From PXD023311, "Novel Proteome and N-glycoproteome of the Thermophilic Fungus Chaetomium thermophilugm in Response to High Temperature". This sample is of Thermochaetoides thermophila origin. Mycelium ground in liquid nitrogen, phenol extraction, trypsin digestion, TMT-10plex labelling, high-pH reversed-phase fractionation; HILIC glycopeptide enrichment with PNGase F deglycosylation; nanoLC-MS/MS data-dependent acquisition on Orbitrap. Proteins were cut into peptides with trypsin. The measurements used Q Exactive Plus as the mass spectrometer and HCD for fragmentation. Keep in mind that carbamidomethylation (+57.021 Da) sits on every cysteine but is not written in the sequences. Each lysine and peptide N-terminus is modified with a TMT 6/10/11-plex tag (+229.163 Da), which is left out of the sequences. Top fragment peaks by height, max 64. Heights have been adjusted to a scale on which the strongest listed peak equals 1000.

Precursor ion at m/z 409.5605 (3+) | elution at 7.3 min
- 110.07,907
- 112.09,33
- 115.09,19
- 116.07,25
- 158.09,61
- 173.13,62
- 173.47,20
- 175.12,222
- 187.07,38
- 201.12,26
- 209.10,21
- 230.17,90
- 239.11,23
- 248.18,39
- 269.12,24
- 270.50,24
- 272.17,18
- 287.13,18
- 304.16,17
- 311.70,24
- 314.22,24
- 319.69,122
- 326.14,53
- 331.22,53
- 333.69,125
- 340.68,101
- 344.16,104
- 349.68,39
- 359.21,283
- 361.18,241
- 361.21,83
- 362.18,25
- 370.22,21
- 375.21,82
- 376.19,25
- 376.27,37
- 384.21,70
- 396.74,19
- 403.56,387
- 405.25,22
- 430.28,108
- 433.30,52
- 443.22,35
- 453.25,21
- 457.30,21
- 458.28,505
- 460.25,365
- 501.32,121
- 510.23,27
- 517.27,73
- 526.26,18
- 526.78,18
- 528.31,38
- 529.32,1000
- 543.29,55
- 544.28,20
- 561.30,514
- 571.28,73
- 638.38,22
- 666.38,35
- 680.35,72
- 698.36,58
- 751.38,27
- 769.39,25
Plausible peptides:
- EVAHTVGER [0.99]
Modified residues: only the fixed ones
Elemental formula: C49[13C]4H88N15[15N]O17
Monoisotopic mass: 1225.6618 Da
Mass error: -1.7 ppm
Intensity explained: 87%
Backbone bonds with an ion: 8 of 8
From protein: non-specific serine/threonine protein kinase (CTHT_0054760, G0SBT9)
Position in protein: 551-559
Observed mass: 1225.660 Da
Matched peaks: 175.12: y(1); 304.16: y(2); 361.18: y(3); 460.25: y(4); 561.30: y(5); 698.36: y(6); 349.68: y(6) 2+; 769.39: y(7); 359.21: b(1); 458.28: b(2); 529.32: b(3); 666.38: b(4); 333.69: b(4) 2+; 384.21: b(5) 2+; 526.78: b(8) 2+; 158.09: y(1)-NH3; 287.13: y(2)-NH3; 344.16: y(3)-NH3; 443.22: y(4)-NH3; 543.29: y(5)-H2O; 680.35: y(6)-H2O; 340.68: y(6)-H2O 2+; 751.38: y(7)-H2O; 376.19: y(7)-H2O 2+; 375.21: b(5)-H2O 2+; 453.25: b(7)-H2O 2+; 331.22: a(1); 430.28: a(2); 501.32: a(3); 638.38: a(4); 403.56: precursor-H2O 3+; 173.13: int. TV-CO; 187.07: int. GE; 201.12: int. TV; 209.10: int. AH; 239.11: int. HT; 110.07: imm H; 112.09: imm R-NH3; 230.17: whole tag